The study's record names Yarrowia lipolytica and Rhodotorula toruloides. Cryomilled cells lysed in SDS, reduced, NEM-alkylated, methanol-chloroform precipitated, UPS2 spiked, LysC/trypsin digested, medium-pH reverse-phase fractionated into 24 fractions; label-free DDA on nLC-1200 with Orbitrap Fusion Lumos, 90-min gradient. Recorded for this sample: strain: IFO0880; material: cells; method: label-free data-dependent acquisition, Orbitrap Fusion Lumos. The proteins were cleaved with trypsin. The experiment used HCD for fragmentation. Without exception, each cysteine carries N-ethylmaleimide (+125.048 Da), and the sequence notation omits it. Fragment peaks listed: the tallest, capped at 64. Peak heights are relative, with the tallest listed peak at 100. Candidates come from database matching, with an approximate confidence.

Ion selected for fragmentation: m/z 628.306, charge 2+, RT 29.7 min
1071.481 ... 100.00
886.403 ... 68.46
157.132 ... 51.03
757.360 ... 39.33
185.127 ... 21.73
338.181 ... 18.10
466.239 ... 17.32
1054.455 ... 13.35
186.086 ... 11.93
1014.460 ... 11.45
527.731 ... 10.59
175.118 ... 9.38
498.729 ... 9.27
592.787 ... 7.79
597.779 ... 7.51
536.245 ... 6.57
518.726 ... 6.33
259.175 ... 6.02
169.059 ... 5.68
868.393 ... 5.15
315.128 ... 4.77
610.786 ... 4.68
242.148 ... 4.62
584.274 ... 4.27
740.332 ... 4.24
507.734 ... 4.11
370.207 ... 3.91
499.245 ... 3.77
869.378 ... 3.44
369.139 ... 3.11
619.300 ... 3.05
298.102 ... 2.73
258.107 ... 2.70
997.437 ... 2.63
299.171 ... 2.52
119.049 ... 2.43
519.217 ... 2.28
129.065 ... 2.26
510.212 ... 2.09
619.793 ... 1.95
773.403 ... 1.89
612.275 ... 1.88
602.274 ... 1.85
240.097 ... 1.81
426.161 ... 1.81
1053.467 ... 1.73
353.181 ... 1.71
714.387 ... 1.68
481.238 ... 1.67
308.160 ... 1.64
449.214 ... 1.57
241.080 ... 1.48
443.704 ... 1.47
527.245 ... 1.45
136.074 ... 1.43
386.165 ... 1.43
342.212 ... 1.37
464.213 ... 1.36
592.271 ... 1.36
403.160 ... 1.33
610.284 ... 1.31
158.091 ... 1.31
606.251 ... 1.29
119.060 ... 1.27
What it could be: {"ALGQEQYQYR": "60%", "AIGQEQYQYR": "35%"}
I/L variants: identical fragment masses.
Identified fragments (top candidate): imm(Y) (136.07); a2 (157.13); y1-NH3 (158.09); y1 (175.12); b2 (185.13); int(GQ) (186.09); int(QE-H2O) (240.10); b3 (242.15); int(QE) (258.11); int(LGQ) (299.17); int(GQE) (315.13); y2 (338.18); a4 (342.21); b4-NH3 (353.18); b4 (370.21); int(QEQ) (386.17); y6²⁺ (443.70); y3-NH3 (449.21); y3 (466.24); b5-H2O (481.24); y7-H2O²⁺ (498.73); b5 (499.25); y7²⁺ (507.73); y8-NH3²⁺ (527.73); y8²⁺ (536.25); y9-NH3²⁺ (584.27); y9²⁺ (592.79); b6-NH3 (610.28); y4-NH3 (612.28); prec-H2O²⁺ (619.30); prec-NH3²⁺ (619.79); y5-NH3 (740.33); y5 (757.36); y6-H2O (868.39); y6-NH3 (869.38); y6 (886.40); y7-NH3 (997.44); y7 (1014.46); y8-H2O (1053.47); y8-NH3 (1054.46); y8 (1071.48)